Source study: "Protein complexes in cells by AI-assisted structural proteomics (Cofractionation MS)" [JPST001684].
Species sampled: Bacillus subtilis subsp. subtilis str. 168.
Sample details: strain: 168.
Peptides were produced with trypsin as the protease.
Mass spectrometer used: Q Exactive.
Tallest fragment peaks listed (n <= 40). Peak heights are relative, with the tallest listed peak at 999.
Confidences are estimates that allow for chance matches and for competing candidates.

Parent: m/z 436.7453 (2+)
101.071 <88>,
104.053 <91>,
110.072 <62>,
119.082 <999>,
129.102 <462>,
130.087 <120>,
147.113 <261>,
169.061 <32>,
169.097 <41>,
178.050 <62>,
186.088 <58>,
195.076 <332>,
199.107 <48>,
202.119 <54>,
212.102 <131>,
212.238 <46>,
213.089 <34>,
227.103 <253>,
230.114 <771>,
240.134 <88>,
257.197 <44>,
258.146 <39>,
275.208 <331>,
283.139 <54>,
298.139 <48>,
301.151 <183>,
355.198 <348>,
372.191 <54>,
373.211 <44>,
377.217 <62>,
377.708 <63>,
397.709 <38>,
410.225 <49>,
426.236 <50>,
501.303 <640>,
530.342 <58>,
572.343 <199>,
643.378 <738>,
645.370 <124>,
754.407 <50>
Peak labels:
| m/z | ion |
|---|---|
| 101.07 | immonium Q |
| 129.10 | y_1-18 |
| 130.09 | y_1-17 |
| 147.11 | y_1 |
| 169.10 | int(AP) |
| 199.11 | int(PE-28) |
| 202.12 | a_2 |
| 212.10 | b_2-18 |
| 213.09 | b_2-17 |
| 227.10 | int(PE) |
| 230.11 | b_2 |
| 240.13 | int(AAP) |
| 257.20 | y_2-18 |
| 258.15 | int(EK) |
| 275.21 | y_2 |
| 283.14 | b_3-18 |
| 298.14 | int(APE) |
| 301.15 | b_3 |
| 355.20 | int(PEK) |
| 372.19 | b_4 |
| 377.22 | y_7-18^2 |
| 377.71 | y_7-17^2 |
| 426.24 | int(APEK) |
| 501.30 | y_4 |
| 572.34 | y_5 |
| 643.38 | y_6 |
| 754.41 | y_7-17 |
Match: TQAAPEKK (prob. 99%)
Modified residues: none
Calculated mass: 871.4763 Da
Explained intensity: 72%
Bonds covered: 5 of 7
Neutral mass: 871.476 Da
Peptide ends: one end was not made by the enzyme